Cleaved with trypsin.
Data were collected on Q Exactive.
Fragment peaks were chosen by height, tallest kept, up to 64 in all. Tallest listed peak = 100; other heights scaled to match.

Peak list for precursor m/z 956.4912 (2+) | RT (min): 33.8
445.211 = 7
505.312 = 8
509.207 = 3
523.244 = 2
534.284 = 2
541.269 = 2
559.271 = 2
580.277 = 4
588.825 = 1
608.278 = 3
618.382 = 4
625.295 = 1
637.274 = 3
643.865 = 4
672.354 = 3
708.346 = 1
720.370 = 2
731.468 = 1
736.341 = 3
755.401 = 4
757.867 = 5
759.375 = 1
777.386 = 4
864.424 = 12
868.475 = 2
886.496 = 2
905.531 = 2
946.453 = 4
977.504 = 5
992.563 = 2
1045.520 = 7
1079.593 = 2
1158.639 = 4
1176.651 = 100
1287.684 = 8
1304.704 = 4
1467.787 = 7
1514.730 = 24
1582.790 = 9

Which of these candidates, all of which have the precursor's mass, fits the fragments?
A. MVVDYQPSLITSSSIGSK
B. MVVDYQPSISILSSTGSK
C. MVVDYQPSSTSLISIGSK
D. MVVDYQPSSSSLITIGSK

Answer: D
Ion matches (b and y): 10 for A, 10 for B, 11 for C and 13 for D.

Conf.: 0.99
Peak annotations:
445.211 b4
559.271 internal PSSSSL
580.277 a5
588.825 y12^2
608.278 b5
618.382 y6
731.468 y7
736.341 b6
905.531 y9
992.563 y10
1079.593 y11
1158.639 y12-H2O
1176.651 y12
1287.684 y13-NH3
1304.704 y13
1467.787 y14
1582.790 y15